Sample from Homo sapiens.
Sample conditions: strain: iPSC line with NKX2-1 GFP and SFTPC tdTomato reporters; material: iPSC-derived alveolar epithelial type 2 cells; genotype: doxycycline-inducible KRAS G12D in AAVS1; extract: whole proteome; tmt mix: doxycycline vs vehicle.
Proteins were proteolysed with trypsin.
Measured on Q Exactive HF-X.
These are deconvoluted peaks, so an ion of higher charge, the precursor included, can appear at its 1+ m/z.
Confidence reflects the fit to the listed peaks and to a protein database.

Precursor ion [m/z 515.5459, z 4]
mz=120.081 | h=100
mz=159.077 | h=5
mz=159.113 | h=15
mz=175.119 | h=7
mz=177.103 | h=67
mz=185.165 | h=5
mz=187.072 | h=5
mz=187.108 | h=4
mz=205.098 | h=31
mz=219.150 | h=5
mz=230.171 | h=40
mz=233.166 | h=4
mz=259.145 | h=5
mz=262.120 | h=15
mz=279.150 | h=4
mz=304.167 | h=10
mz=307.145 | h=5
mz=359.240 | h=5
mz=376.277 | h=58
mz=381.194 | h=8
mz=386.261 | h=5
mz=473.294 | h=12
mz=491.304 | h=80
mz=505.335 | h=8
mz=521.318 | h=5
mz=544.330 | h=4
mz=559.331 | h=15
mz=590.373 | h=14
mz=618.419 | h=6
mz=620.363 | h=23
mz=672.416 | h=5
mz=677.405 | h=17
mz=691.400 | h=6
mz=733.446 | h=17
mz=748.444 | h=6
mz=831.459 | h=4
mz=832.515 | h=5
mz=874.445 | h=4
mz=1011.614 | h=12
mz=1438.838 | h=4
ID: GFGFVLFK(tmt)DAASVDK(tmt) - 99%
PTMs: a TMT 6/10/11-plex tag on K8 and a TMT 6/10/11-plex tag on K15; Calculated monoisotopic mass: 2058.1556 Da; Error: -0.5 ppm; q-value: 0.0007; Source protein: Heterogeneous nuclear ribonucleoprotein D-like (HNRNPDL, O14979); Taxon: Homo sapiens; Precursor neutral mass: 2058.154 Da; Order taken from the database: G1-F2, F4-L6, F7-A10
Matched peaks:
120.08  F immonium
159.08  int AS
159.11  int SV-CO
177.10  a2
187.07  int DA
187.11  int SV
205.10  b2
230.17  tag ion
262.12  b3
304.17  int GFV
376.28  y1
473.29  y2-H2O
491.30  y2
505.34  int FK(tmt)
544.33  int K(tmt)DA
590.37  y3
618.42  int LFK(tmt)
620.36  int FK(tmt)D
677.41  y4
691.40  int FK(tmt)DA
733.45  int LFK(tmt)D
748.44  y5
1438.84  y9